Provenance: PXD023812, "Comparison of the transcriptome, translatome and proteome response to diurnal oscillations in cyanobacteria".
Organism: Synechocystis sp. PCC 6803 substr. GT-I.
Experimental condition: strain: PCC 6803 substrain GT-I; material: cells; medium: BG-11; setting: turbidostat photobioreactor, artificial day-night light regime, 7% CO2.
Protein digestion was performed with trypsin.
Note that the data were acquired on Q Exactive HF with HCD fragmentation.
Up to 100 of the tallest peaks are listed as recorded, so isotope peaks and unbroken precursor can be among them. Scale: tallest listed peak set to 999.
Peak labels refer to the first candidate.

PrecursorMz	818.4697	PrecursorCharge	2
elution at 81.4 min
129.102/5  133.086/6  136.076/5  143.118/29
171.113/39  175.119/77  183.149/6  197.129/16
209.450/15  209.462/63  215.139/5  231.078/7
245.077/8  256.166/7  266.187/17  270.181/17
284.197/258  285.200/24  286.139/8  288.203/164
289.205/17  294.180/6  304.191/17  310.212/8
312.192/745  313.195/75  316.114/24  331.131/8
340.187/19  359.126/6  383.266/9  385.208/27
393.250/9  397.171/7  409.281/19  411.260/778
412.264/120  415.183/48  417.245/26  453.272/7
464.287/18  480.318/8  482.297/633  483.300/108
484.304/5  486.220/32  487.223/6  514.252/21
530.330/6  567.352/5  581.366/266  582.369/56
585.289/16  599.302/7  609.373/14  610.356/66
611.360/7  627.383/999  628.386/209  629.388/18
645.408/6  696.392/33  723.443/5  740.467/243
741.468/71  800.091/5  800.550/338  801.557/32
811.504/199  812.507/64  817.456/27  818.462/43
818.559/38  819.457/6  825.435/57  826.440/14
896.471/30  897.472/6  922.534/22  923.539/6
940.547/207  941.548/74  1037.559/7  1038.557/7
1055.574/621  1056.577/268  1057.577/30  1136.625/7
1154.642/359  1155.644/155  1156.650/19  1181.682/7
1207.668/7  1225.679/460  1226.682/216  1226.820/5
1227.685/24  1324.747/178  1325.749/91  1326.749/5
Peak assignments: 175.119 y1, 288.203 y2, 417.245 y3, 530.330 y4, 627.383 y5, 740.467 y6, 811.504 y7, 940.547 y8, 1055.574 y9, 1154.642 y10, 1225.679 y11, 1324.747 y12, 312.192 b3, 411.260 b4, 482.297 b5, 581.366 b6, 696.392 b7, 825.435 b8, 896.471 b9, 609.373 y5-18, 610.356 y5-17, 723.443 y6-17, 922.534 y8-18, 1037.559 y9-18, 1136.625 y10-18, 1207.668 y11-18, 294.180 b3-18, 393.250 b4-18, 464.287 b5-18, 171.113 a2, 284.197 a3, 383.266 a4, 245.077 int DE, 270.181 int GIV, 286.139 int AVD, 316.114 int DEA, 340.187 int PLE, 385.208 int VAVD, 415.183 int AVDE, 453.272 int IPLE, 285.200 a3 isotope, 289.205 y2 isotope, 313.195 b3 isotope, 412.264 b4 isotope, 483.300 b5 isotope, 484.304 b5 2nd isotope, 582.369 b6 isotope, 611.360 y5-17 isotope, 628.386 y5 isotope, 629.388 y5 2nd isotope, 741.468 y6 isotope, 812.507 y7 isotope, 826.440 b8 isotope, 897.472 b9 isotope, 923.539 y8-18 isotope, 941.548 y8 isotope, 1038.557 y9-18 isotope, 1056.577 y9 isotope, 1057.577 y9 2nd isotope, 1155.644 y10 isotope, 1156.650 y10 2nd isotope, 1226.682 y11 isotope, 1227.685 y11 2nd isotope, 1325.749 y12 isotope, 1326.749 y12 2nd isotope
First choice: [+27.9949]-LGIVAVDEAIPLELR (fairly high, 85%)
Formula: C74H126N18O23
Monoisotopic mass: 1634.9243 Da
Precursor mass error: +0.3 ppm
Backbone bonds with an ion: 12 of 14
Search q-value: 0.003
Protein match: Phycobilisome 32.1 kDa linker polypeptide, phycocyanin-associated, rod 2 (cpcC2, P73204)
Position in protein: 10-24
Protein's organism: Synechocystis sp.
Measured neutral mass: 1634.925 Da